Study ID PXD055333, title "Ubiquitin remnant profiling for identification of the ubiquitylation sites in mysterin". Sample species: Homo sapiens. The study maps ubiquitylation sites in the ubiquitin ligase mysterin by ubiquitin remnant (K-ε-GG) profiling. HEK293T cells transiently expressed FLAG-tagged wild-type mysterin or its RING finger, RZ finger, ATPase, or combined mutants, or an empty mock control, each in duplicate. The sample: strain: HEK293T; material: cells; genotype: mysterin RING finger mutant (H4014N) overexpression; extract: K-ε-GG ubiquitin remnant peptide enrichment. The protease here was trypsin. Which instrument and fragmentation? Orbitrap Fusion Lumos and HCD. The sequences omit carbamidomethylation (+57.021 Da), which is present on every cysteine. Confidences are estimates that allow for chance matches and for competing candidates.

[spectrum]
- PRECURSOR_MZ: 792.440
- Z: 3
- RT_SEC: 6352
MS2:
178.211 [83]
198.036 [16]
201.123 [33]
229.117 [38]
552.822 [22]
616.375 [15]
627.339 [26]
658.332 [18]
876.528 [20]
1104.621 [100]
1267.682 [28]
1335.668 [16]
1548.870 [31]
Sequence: DLVGLELSPALYPMLFNK[GG]LK
Match confidence: highly likely
Other contenders: none
Modifications: a diglycine remnant of ubiquitin on K18
Explained intensity: 70%
From protein: Neurofibromin (NF1, P21359)
Location: 919-938
Protein's organism: Homo sapiens
Precursor neutral mass: 2374.298 Da
Order taken from the database: D1-L2, V3-E6, L7-S8, P9-L11, P13-M14, L15-F16, N17-K20
Matched peaks: 201.123 (a2), 229.117 (b2), 552.822 (y8²⁺), 616.375 (y4), 627.339 (b6), 876.528 (y6), 1104.621 (y8), 1267.682 (y9), 1548.870 (y12)